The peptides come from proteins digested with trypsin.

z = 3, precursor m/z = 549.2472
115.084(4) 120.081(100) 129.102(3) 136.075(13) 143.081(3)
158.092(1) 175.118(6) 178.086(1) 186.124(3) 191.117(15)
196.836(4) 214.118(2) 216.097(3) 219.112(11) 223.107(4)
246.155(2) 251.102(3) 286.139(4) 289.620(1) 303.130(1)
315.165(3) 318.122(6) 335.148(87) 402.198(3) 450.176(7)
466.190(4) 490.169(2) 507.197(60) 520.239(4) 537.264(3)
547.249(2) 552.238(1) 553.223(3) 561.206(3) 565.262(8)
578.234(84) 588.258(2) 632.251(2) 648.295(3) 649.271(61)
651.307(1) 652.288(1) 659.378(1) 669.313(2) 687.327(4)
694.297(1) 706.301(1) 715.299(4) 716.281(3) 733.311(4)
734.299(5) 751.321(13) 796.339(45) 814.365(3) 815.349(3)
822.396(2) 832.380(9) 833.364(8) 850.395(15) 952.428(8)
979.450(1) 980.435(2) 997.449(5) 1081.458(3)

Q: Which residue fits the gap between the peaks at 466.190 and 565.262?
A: Peak-to-peak difference 99.072; matches valine (V), residue mass 99.068.

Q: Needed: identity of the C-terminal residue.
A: Arginine (R).

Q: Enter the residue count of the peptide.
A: Residues: 15.

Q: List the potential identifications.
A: YSTNVEGVFAAGDC(+57.02)R
P(correct): 0.99

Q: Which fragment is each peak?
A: immonium F = 120.081, immonium Y = 136.075, int(AA) = 143.081, y1-NH3 = 158.092, y1 = 175.118, int(NV-CO) = 186.124, int(FA-CO) = 191.117, int(NV) = 214.118, int(TN) = 216.097, int(FA) = 219.112, a2 = 223.107, b2 = 251.102, int(VEG) = 286.139, y5 2+ = 289.620, int(STN) = 303.130, int(TNV) = 315.165, y2-NH3 = 318.122, y2 = 335.148, int(STNV) = 402.198, y3 = 450.176, b4 = 466.190, y4-NH3 = 490.169, y4 = 507.197, a5 = 537.264, b5-H2O = 547.249, y5-NH3 = 561.206, b5 = 565.262, y5 = 578.234, y6 = 649.271, b6 = 694.297, b7-H2O = 733.311, b7-NH3 = 734.299, b7 = 751.321, y7 = 796.339, a8 = 822.396, b8-H2O = 832.380, b8-NH3 = 833.364, b8 = 850.395, y9 = 952.428, b9-H2O = 979.450, b9-NH3 = 980.435

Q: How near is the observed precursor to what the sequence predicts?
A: Theoretical m/z = 549.2473, thus error = -0.3 ppm.